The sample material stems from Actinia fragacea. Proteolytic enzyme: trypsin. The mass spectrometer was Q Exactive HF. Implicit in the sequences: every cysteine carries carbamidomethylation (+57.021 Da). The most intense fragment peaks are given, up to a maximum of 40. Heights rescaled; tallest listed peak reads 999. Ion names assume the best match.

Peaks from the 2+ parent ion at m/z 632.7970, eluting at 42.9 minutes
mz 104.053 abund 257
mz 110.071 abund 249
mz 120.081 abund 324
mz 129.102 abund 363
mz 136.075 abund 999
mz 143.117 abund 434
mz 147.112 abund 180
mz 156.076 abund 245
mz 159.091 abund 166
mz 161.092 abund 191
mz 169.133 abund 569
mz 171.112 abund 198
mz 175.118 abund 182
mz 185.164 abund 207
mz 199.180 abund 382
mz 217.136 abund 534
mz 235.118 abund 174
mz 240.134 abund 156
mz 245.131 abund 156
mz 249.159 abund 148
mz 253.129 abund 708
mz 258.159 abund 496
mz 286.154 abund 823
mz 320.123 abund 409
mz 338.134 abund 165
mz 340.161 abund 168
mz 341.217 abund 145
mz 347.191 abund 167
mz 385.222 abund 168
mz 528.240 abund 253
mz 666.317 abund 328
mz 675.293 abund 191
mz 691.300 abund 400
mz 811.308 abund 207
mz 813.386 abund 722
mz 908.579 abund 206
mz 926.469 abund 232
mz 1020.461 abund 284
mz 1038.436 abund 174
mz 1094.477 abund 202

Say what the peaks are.
Imm-Y at 136.075, y2 at 253.129, a2 at 217.136, y6 at 691.300, y9 at 1020.461, Imm-M at 104.053, y5 at 528.240, Imm-H at 110.071, y1 at 156.076, y2-18 at 235.118, y3 at 340.161, b2 at 245.131

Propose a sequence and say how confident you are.
LMDTLYSTSPH
Probability: 99%

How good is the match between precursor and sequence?
The mass error is -0.9 ppm, as the calculated m/z is 632.7975.